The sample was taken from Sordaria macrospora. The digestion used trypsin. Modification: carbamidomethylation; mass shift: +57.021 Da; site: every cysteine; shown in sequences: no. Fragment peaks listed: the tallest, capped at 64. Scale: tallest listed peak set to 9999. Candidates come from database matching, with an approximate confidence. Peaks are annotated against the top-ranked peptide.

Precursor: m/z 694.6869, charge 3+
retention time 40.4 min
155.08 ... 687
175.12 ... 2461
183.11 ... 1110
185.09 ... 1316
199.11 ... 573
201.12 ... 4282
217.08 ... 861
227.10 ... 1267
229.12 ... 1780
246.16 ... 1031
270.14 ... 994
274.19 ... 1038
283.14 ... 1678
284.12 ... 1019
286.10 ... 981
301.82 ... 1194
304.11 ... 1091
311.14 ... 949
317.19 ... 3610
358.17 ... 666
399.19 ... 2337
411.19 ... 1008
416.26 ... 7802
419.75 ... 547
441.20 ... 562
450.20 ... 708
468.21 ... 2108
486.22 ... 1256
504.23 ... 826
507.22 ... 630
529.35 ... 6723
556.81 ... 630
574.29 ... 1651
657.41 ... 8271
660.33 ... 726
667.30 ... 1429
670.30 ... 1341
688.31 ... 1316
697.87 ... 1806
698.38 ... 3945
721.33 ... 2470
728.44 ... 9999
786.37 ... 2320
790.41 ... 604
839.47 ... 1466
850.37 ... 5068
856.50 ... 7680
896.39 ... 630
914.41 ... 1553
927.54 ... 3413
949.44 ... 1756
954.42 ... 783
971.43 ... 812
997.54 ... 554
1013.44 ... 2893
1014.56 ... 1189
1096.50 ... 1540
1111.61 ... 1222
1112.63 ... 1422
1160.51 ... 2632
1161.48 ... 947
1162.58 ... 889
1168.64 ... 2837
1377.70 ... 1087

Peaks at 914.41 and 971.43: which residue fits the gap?
The gap equals 57.02 and corresponds to glycine (G), which has a residue mass of 57.02.

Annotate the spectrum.
175.12,y1 +R
246.16,y2 +A
317.19,y3 +A
416.26,y4 +V
529.35,y5 +I
657.41,y6 +Q
728.44,y7 +A
856.50,y8 +Q
927.54,y9 +A
1014.56,y10 +S
1111.61,y11 +P
1168.64,y12 +G
697.87,y14^2 +PE
201.12,b2 +LS
504.23,b5 +SES
688.31,b7 +PS
914.41,b9 +PE
971.43,b10 +G
839.47,y8-NH3
997.54,y10-NH3
1377.70,y14-NH3
183.11,b2-H2O
270.14,b3-H2O
399.19,b4-H2O
486.22,b5-H2O
670.30,b7-H2O
896.39,b9-H2O
155.08,int GP
185.09,int SP
199.11,int PE-CO
217.08,int SE
227.10,int PE
284.12,int PEG
286.10,int SSE-H2O
304.11,int SSE
411.19,int PSPE
468.21,int PSPEG

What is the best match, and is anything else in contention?
  LSSESPSPEGPSAQAQIVAAR: 99%
Likely interfering peptide: EVFYEM[+15.9949]NGEVR/2 at m/z 694.81, with b2 229.12, y2 274.19, y5 574.29, y6 721.33, y7 850.37, y8 1013.44